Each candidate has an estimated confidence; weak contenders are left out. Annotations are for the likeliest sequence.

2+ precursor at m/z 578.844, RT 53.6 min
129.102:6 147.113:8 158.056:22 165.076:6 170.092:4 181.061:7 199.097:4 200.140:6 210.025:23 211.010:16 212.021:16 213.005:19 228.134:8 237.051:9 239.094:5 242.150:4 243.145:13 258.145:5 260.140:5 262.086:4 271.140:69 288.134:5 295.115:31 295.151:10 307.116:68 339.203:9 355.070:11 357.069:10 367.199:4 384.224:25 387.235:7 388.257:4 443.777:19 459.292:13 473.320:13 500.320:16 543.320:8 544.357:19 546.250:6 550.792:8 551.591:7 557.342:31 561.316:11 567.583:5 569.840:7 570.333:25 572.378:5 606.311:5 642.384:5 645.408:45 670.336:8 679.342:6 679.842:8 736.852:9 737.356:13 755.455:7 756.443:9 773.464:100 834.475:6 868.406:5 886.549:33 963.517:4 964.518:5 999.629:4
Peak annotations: 147.113 -> y1 +K, 473.320 -> y4 +GLR, 544.357 -> y5 +A, 645.408 -> y6 +T, 773.464 -> y7 +Q, 387.235 -> y7²⁺, 886.549 -> y8 +I, 443.777 -> y8²⁺, 999.629 -> y9 +L, 500.320 -> y9²⁺, 158.056 -> b1 +(carb)-N, 271.140 -> b2 +L, 384.224 -> b3 +I, 129.102 -> y1-H2O, 755.455 -> y7-H2O, 756.443 -> y7-NH3, 367.199 -> b3-NH3, 243.145 -> a2, 569.840 -> parent-H2O²⁺, 570.333 -> parent-NH3²⁺, 242.150 -> int IQ
Leading candidate: (carb)-NLIQTAGLRK (probable)
From protein: Large ribosomal subunit protein uL23 (rplW, Q3ZZM2) | Location: 68-77 | Species: Dehalococcoides mccartyi | Neutral mass: 1155.673 Da | Order not fixed by the main ion series: G7-R9

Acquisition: Species sampled: Dehalococcoides mccartyi CBDB1. Conditions of this sample: strain: CBDB1; material: cells; medium: carbonate-buffered synthetic medium with acetate, hydrogen and 1,2,3-trichlorobenzene. Protease: trypsin.